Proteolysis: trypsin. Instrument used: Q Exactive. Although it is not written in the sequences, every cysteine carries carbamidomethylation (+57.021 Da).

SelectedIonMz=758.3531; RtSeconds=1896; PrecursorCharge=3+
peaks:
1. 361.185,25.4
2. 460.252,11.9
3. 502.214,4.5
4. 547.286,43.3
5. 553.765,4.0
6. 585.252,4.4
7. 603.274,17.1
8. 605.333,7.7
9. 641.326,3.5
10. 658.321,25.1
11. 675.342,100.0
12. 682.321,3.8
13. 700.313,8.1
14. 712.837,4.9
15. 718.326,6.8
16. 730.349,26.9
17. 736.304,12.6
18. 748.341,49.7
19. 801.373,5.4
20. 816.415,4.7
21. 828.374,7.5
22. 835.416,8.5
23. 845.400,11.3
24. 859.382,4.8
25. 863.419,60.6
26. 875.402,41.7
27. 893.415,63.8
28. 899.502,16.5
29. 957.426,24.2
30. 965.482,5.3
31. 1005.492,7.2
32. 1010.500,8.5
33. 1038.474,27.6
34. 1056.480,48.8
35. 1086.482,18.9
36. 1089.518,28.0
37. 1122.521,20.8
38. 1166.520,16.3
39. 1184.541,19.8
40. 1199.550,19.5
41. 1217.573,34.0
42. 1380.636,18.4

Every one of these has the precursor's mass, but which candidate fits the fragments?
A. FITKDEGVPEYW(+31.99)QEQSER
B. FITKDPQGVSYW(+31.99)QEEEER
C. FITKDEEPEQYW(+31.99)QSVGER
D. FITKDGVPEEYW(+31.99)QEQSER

Candidate C. In terms of matched b and y ions, the counts are 1 for A, 1 for B, 12 for C and 1 for D.

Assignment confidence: high, 90%
Identified fragments: {"y3": 361.185, "y4": 460.252, "internal KDEE": 502.214, "y5": 547.286, "b5": 605.333, "y6-NH3": 658.321, "y6": 675.342, "b7-H2O": 845.400, "b7": 863.419, "y7-H2O": 875.402, "y7": 893.415, "y8-H2O": 1038.474, "y8": 1056.480, "b9": 1089.518, "y9-H2O": 1166.520, "y9": 1184.541, "b10": 1217.573, "b11": 1380.636}